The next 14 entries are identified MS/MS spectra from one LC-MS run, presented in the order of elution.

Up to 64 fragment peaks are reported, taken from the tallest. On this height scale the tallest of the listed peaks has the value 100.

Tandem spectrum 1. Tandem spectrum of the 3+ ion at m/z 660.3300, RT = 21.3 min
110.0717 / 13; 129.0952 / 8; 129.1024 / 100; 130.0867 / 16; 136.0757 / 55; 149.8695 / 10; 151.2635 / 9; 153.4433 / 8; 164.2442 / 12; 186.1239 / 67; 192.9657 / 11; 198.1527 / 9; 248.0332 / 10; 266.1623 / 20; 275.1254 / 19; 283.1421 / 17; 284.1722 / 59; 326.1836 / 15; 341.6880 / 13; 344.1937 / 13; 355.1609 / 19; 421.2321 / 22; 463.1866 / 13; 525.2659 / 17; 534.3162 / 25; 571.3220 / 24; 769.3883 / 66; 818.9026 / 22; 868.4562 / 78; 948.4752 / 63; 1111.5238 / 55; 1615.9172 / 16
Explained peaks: y1-H2O 129.1024, b9 868.4562, int GK 186.1239, b8 769.3883, y8 948.4752, y2 284.1722, imm Y 136.0757, y9 1111.5238, y4 534.3162, y3 421.2321, y2-H2O 266.1623, int PQE 355.1609, int HH 275.1254, int PQEAV 525.2659, y1-NH3 130.0867, b4-H2O 326.1836, imm H 110.0717, b4 344.1937
First choice: ASGKPQEAVYGQNDIHHK
Match probability: 0.90

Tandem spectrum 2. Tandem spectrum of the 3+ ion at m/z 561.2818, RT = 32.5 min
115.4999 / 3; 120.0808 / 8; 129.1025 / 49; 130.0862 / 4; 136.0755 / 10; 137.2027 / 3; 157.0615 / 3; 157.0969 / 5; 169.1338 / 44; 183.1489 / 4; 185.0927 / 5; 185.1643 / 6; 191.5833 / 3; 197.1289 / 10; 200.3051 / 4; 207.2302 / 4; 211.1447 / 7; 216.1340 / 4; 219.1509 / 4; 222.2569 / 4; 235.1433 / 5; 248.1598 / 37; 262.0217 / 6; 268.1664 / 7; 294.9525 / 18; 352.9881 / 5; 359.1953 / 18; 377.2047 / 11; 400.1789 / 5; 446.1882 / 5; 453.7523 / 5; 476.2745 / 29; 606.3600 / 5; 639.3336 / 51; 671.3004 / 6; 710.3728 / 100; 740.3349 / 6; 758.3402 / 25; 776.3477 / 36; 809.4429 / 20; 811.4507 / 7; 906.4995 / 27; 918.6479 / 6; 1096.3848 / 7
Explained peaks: y6 710.3728, y5 639.3336, y1-H2O 129.1025, int PV-CO 169.1338, y2 248.1598, b8 776.3477, y4 476.2745, y8 906.4995, b8-H2O 758.3402, y7 809.4429, y3-H2O 359.1953, y3 377.2047, int PV 197.1289, imm Y 136.0755, int PVA 268.1664, b7-H2O 671.3004, int PS 185.0927, int PSSSS 446.1882, y8++ 453.7523, int PS-CO 157.0969, int SK 216.1340, y1-NH3 130.0862
First choice: DSKPSSSSPVAYVETK
Match probability: 0.90

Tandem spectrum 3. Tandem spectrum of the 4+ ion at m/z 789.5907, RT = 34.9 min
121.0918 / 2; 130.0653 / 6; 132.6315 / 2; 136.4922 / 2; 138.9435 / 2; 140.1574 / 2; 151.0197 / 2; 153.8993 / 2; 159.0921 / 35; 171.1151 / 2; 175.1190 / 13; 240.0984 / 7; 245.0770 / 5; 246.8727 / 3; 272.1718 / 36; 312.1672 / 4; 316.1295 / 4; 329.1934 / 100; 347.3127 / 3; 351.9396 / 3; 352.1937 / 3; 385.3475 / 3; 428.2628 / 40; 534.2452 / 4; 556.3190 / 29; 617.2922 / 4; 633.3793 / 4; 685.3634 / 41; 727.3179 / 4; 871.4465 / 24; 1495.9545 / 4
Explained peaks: y3 329.1934, y6 685.3634, y4 428.2628, y2 272.1718, imm W 159.0921, y5 556.3190, y7 871.4465, y1 175.1190, int ED 245.0770, b9++ 534.2452, b12++ 727.3179, int EW 316.1295, y3-NH3 312.1672
First choice: KNHSVNEEEQEEQGEGSEDEWEQVGPR
Match probability: 0.90

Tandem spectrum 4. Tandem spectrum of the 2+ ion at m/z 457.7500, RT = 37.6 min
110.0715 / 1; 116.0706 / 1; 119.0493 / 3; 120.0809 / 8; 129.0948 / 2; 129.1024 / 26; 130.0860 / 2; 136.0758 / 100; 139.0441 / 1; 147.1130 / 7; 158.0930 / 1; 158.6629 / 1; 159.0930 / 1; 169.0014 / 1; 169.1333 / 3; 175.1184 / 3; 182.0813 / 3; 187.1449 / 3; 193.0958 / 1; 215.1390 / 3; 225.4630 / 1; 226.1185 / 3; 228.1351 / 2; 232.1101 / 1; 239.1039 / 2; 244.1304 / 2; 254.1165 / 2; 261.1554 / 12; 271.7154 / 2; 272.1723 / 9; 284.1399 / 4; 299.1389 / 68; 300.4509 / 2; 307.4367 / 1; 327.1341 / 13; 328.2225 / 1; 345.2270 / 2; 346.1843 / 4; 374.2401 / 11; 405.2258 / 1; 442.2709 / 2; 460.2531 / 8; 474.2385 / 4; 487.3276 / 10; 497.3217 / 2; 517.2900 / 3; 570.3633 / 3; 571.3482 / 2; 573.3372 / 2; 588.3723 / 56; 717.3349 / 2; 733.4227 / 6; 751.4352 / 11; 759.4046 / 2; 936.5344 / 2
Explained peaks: imm Y 136.0758, a2 299.1389, y5 588.3723, y1-H2O 129.1024, b2 327.1341, y2 261.1554, y6 751.4352, y3 374.2401, y4 487.3276, y1 147.1130, y6-H2O 733.4227, int TL 215.1390, int TL-CO 187.1449, y5-H2O 570.3633, int LN 228.1351, y1-NH3 130.0860, y5-NH3 571.3482, y2-NH3 244.1304, int TLL 328.2225
First choice: YYTLLNK
Match probability: 0.90

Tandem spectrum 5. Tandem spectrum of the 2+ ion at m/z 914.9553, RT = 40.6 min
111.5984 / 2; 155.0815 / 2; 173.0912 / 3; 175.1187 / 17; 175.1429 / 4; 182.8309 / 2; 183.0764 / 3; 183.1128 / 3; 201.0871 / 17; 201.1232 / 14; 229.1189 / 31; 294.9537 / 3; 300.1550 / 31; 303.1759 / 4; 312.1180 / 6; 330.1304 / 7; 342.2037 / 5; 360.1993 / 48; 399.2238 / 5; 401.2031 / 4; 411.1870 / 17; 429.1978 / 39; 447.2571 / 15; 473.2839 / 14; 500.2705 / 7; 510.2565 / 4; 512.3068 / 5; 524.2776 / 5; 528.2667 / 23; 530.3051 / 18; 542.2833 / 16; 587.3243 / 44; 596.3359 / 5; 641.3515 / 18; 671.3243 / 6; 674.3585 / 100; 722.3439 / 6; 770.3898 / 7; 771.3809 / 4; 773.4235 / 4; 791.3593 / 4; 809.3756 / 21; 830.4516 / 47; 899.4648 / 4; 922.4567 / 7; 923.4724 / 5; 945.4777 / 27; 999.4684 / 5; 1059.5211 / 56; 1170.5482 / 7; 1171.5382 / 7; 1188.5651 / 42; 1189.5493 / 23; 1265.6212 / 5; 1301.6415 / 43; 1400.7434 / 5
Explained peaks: y7 674.3585, y11 1059.5211, y3 360.1993, y9 830.4516, y6 587.3243, y13 1301.6415, y12 1188.5651, b4 429.1978, b3 300.1550, b2 229.1189, y10 945.4777, b5 528.2667, b6 641.3515, y5 530.3051, int EA 201.0871, y1 175.1187, b4-H2O 411.1870, a2 201.1232, y4 473.2839, b7 770.3898, a5 500.2705, y12-NH3 1171.5382, y12-H2O 1170.5482, int EAE 330.1304, int EAE-H2O 312.1180, int EVL 342.2037, b9 999.4684, a4 401.2031, y8 773.4235, y2 303.1759, b5-H2O 510.2565, int EA-H2O 183.0764, int EA-CO 173.0912
First choice: VEAEVLENDGVSGGLGQR
Match probability: 0.99

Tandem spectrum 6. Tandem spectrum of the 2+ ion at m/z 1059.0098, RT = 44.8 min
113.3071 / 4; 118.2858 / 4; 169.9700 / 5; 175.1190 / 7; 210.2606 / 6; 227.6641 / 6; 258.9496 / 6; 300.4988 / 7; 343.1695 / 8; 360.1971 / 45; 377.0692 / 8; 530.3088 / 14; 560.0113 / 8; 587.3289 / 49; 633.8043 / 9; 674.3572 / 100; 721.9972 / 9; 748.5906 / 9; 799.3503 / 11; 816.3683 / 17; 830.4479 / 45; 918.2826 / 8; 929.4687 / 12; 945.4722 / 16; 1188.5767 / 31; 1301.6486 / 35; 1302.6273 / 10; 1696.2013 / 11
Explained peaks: y7 674.3572, y6 587.3289, y3 360.1971, y9 830.4479, y13 1301.6486, y12 1188.5767, b8 816.3683, y10 945.4722, y5 530.3088, b9 929.4687, b8-NH3 799.3503, y3-NH3 343.1695, y1 175.1190
First choice: SSNVEAEVLENDGVSGGLGQR
Match probability: 0.90

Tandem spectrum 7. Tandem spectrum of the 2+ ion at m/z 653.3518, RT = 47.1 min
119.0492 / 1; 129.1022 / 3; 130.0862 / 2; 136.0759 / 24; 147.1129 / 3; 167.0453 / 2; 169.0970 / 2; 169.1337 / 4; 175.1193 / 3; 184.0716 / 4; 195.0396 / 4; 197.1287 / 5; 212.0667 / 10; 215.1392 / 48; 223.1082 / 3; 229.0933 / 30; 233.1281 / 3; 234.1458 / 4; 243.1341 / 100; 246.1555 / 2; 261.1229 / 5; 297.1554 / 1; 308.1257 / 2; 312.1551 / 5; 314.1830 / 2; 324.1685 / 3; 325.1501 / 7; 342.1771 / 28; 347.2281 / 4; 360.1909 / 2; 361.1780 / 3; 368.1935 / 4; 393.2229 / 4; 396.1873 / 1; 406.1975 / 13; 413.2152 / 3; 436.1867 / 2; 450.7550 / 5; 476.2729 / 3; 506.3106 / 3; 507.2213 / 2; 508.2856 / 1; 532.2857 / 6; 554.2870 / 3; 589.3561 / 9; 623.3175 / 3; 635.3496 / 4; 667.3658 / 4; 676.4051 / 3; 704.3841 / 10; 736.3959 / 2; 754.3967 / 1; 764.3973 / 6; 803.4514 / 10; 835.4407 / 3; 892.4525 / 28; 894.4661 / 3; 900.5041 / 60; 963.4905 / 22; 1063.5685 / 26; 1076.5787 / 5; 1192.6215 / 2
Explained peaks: b2 243.1341, y8 900.5041, a2 215.1392, y9 1063.5685, imm Y 136.0759, b3 406.1975, y6 704.3841, y7 803.4514, y5 589.3561, y9++ 532.2857, int PVD 312.1551, y8++ 450.7550, int PV 197.1287, int YP 261.1229, y7-H2O++ 393.2229, y2 234.1458, int PVDLEI 667.3658, y3 347.2281, int PV-CO 169.1337, int YP-CO 233.1281, y4 476.2729, y1-H2O 129.1022, y1 147.1129, y1-NH3 130.0862, int YPV 360.1909
First choice: IEYPVDLEISK
Match probability: 0.99

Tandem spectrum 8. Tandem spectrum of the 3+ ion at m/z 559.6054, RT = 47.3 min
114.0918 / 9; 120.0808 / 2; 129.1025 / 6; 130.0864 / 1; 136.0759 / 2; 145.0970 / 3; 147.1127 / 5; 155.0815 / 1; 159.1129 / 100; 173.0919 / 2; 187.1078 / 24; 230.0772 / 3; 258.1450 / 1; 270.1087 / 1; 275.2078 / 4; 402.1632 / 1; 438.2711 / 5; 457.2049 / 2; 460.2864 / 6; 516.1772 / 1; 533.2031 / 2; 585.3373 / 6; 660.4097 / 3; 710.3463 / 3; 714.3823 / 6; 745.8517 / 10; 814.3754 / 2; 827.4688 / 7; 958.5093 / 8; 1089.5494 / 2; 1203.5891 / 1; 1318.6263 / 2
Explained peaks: a2 159.1129, b2 187.1078, y12++ 745.8517, y7 958.5093, y6 827.4688, y1-H2O 129.1025, y4 585.3373, y5 714.3823, y3 438.2711, y1 147.1127, y2 275.2078, int AT-CO 145.0970, int DN 230.0772, imm F 120.0808, int AT 173.0919, y8 1089.5494, imm Y 136.0759, y10 1318.6263, y1-NH3 130.0864, b3 258.1450, y9 1203.5891, int ATDN 402.1632, int AT-H2O 155.0815
First choice: SVATDNMMLEFYKK
Match probability: 0.99

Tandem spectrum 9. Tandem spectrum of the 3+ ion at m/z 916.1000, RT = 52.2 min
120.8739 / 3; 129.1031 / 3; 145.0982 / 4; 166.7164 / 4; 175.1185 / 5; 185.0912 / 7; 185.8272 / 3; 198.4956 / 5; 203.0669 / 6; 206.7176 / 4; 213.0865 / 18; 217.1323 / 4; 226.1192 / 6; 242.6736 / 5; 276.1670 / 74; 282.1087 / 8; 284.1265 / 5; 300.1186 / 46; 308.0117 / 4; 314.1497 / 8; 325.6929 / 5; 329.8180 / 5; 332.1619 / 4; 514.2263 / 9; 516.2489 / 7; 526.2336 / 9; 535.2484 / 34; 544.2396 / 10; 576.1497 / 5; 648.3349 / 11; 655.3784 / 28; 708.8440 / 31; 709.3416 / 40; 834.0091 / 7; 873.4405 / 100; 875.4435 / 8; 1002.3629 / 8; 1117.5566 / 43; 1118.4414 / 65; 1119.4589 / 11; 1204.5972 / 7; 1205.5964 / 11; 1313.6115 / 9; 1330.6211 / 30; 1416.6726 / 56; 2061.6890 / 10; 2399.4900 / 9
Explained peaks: y9 873.4405, y2 276.1670, b11 1118.4414, y14 1416.6726, int PDS 300.1186, y11 1117.5566, y14++ iso1 709.3416, y5 535.2484, y14++ 708.8440, b13 1330.6211, int PD 213.0865, y6 648.3349, int PDSPF 544.2396, b5 514.2263, b13-NH3 1313.6115, int SPF-H2O 314.1497, int PDS-H2O 282.1087, y12 1204.5972, b2 185.0912, int PQ 226.1192, int DS 203.0669, y1 175.1185, int SPF 332.1619
First choice: SPQNSTDSVSDIVPDSPFPGALGSDTR
Match probability: 0.90

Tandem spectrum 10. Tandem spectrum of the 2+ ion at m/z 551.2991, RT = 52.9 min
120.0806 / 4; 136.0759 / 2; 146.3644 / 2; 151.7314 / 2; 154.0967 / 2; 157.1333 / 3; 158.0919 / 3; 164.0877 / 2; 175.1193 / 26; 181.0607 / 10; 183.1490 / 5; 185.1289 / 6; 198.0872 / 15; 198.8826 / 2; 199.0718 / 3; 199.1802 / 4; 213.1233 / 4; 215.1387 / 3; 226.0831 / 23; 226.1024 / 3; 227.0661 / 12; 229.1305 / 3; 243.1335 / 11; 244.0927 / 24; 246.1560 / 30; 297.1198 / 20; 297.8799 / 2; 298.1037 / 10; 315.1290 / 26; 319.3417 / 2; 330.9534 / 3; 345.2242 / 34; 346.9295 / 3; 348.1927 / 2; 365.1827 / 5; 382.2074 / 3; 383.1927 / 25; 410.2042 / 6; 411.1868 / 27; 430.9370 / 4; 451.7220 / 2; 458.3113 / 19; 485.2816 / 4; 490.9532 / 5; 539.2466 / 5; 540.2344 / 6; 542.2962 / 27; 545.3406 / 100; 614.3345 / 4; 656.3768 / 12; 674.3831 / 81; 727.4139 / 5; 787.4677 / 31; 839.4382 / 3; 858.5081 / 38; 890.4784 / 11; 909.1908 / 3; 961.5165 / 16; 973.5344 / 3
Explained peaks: y5 545.3406, y6 674.3831, y8 858.5081, y3 345.2242, y7 787.4677, y2 246.1560, precursor-H2O++ 542.2962, b4-NH3 411.1868, b3 315.1290, y1 175.1193, b2 244.0927, b2-H2O 226.0831, b3-H2O 297.1198, y4 458.3113, b2-NH3 227.0661, y6-H2O 656.3768, int LE 243.1335, b3-NH3 298.1037, b5-NH3 540.2344, b4-H2O 410.2042, int AL 185.1289, b5-H2O 539.2466, int AL-CO 157.1333, int LE-CO 215.1387, y9 973.5344, y2-NH3 229.1305, y1-NH3 158.0919
First choice: QDALESLVAR
Match probability: 0.99

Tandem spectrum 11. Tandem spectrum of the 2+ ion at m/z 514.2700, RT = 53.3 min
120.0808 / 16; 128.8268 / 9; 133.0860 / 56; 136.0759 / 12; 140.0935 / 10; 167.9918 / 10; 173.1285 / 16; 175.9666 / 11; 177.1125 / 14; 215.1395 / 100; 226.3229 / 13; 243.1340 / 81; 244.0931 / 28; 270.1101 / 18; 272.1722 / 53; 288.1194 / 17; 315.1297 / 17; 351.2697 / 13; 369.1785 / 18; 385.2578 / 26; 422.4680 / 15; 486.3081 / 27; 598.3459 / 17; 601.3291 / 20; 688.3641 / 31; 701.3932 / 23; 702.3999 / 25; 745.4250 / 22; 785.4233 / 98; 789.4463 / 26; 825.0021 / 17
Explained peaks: a2 215.1395, y7 785.4233, b2 243.1340, y2 272.1722, y6 688.3641, y4 486.3081, y3 385.2578, y5 601.3291
First choice: IEPSDTLPR
Match probability: 0.90

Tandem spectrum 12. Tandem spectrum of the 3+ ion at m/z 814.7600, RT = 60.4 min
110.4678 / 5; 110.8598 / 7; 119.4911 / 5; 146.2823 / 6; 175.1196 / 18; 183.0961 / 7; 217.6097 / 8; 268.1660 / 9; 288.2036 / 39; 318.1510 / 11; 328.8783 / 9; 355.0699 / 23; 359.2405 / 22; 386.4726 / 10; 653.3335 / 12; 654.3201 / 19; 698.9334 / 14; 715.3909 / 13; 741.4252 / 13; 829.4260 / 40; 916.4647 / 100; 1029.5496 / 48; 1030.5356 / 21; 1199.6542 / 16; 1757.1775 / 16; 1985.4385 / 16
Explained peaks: y8 916.4647, y9 1029.5496, y7 829.4260, y2 288.2036, y3 359.2405, b7-NH3 654.3201, y1 175.1196, y11 1199.6542, y6 715.3909, b7-H2O 653.3335, int M[Oxidation]GL 318.1510, b3-H2O 268.1660
First choice: ATLNDGVVVQVM[Oxidation]GLLSNNNQALR
Match probability: 0.90

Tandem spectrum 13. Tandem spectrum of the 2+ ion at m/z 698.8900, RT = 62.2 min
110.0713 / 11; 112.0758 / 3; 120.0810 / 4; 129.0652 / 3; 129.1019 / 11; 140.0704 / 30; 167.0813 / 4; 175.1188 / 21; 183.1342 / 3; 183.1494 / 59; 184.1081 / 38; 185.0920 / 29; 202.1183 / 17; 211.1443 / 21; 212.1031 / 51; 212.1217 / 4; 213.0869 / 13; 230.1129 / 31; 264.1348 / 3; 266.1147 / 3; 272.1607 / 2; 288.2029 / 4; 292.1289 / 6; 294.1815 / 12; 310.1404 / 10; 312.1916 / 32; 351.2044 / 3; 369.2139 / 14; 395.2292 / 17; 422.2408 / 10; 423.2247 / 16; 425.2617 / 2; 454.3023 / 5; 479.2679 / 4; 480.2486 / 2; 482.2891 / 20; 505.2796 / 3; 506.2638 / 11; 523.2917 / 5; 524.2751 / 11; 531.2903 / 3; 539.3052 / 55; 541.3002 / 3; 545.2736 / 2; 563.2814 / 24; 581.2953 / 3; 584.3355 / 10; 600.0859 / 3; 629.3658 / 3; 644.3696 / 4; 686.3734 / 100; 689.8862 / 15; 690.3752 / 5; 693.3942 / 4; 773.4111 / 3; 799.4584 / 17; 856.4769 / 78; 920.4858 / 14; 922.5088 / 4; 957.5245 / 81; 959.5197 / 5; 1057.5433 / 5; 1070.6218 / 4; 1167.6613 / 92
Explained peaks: y6 686.3734, y11 1167.6613, y9 957.5245, y8 856.4769, int PI-CO 183.1494, y5 539.3052, b2-H2O 212.1031, int TPI 312.1916, b2 230.1129, y1 175.1188, int PI 211.1443, y4 482.2891, y7 799.4584, a2 202.1183, b4-NH3 423.2247, precursor-H2O++ 689.8862, int PITG 369.2139, b2-NH3 213.0869, int TPI-H2O 294.1815, b5-NH3 524.2751, imm H 110.0713, b4-H2O 422.2408, y11++ 584.3355, b3-NH3 310.1404, b5-H2O 523.2917, precursor-NH3++ 690.3752, y2 288.2029, b7-H2O 693.3942, y9++ 479.2679, imm F 120.0810, y10 1070.6218, b6-NH3 581.2953, int PITGIF 629.3658, b5 541.3002, int ITG 272.1607, y3 425.2617
First choice: QTPITGIFGGHIR
Match probability: 0.99

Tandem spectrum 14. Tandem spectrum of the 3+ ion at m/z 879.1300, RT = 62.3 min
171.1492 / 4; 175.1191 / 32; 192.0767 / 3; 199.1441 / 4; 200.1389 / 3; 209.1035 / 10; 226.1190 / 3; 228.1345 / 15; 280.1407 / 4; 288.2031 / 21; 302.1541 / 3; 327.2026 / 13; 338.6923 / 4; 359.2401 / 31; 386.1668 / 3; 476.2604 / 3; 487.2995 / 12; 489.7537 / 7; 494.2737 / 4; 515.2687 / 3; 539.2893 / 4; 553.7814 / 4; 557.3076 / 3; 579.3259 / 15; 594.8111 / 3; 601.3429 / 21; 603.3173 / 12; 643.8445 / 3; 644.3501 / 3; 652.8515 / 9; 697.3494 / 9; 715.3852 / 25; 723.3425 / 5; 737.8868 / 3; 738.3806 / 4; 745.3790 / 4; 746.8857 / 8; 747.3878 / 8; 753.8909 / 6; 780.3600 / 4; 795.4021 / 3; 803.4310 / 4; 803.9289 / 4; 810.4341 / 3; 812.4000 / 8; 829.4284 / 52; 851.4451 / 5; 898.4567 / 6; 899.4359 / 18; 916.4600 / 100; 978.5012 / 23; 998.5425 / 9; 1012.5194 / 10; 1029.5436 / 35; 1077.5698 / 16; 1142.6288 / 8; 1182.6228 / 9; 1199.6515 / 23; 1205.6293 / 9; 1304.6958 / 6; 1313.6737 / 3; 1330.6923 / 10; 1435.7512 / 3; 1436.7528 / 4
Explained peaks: y8 916.4600, y7 829.4284, y9 1029.5436, y1 175.1191, y3 359.2401, y6 715.3852, b10 978.5012, y11 1199.6515, y5 601.3429, y2 288.2031, y8-NH3 899.4359, b11 1077.5698, int LN 228.1345, int VVQ 327.2026, y4 487.2995, b12++ 603.3173, y9-NH3 1012.5194, y12 1330.6923, b2 209.1035, y11-NH3 1182.6228, b13++ 652.8515, b12 1205.6293, y7-NH3 812.4000, y10 1142.6288, b15++ iso1 747.3878, b15++ 746.8857, b10++ 489.7537, b13 1304.6958, y8-H2O 898.4567, b7 723.3425, b16++ iso1 803.9289, int VV 199.1441, b11++ 539.2893, b8 780.3600, b5 494.2737, b16++ 803.4310, int VV-CO 171.1492, b3 280.1407, b13-H2O++ iso1 644.3501, int NDGV 386.1668, b13-H2O++ 643.8445, y12-NH3 1313.6737, int MGL 302.1541, b5-H2O 476.2604, int LN-CO 200.1389
First choice: AHATLNDGVVVQVMGLLSNNNQALR with an M+1 precursor
Match probability: 0.90

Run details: Taxon: Homo sapiens. Fragmentation was done with HCD.